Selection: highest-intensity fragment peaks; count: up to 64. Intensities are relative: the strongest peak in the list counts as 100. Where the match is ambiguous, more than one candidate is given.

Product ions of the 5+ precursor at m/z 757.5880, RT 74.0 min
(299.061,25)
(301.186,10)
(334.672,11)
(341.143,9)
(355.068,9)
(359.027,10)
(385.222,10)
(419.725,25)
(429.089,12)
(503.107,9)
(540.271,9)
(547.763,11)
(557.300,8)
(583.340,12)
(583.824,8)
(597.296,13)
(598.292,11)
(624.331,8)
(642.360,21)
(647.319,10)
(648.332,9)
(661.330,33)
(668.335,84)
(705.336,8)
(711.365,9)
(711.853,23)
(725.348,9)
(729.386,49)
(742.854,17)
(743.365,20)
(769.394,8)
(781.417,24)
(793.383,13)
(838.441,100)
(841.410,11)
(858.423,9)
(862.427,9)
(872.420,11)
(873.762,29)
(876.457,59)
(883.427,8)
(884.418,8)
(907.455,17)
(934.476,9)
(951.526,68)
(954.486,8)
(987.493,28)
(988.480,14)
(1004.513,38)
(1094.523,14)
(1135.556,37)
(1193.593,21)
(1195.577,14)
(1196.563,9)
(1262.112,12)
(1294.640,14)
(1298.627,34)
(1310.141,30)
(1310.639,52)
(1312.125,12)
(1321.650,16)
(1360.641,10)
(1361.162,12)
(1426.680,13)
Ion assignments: 385.222 [y3 +HTK] | 642.360 [y6 +GSL] | 729.386 [y7 +S] | 876.457 [y8 +F] | 1004.513 [y9 +Q] | 1135.556 [y10 +M] | 1298.627 [y11 +Y] | 1426.680 [y12 +Q] | 841.410 [y21+++] | 1310.141 [y22++ +P] | 873.762 [y22+++] | 1360.641 [y23++ +T] | 907.455 [y23+++] | 540.271 [b6] | 668.335 [b7 +Q] | 334.672 [b7++] | 781.417 [b8 +I] | 838.441 [b9 +G] | 419.725 [b9++] | 951.526 [b10 +I] | 583.340 [b12++ +IT] | 711.365 [y7-H2O] | 987.493 [y9-NH3] | 705.336 [y12-NH3++] | 769.394 [b15-NH3++] | 341.143 [int(PDQ)] | 1310.639 [y22++ M+1]
Rank 1: AGAKPDQIGIITPYEGQRSYLVQYMQFSGSLHTK
Probability correct: 0.90
Elemental formula: C170H263N45O51S
Precursor mass error: -1.4 ppm
Cleavages seen: 16 of 33
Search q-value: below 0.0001
Protein's organism: Mus musculus
Measured neutral mass: 3782.904 Da

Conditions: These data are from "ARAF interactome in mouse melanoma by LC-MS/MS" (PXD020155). Species sampled: Mus musculus. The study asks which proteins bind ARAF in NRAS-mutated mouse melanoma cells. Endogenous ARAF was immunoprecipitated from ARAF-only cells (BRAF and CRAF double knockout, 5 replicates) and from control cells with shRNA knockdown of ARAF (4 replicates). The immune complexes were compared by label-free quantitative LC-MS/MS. Recorded for this sample: strain: NRAS-mutated mouse melanoma cells; material: cultured melanoma cells; medium: HAM F-12 with 10% fetal bovine serum; extract: anti-ARAF immunoprecipitation, on-bead tryptic digest. The protease here was trypsin. MS/MS on Q Exactive HF-X, fragmentation by HCD.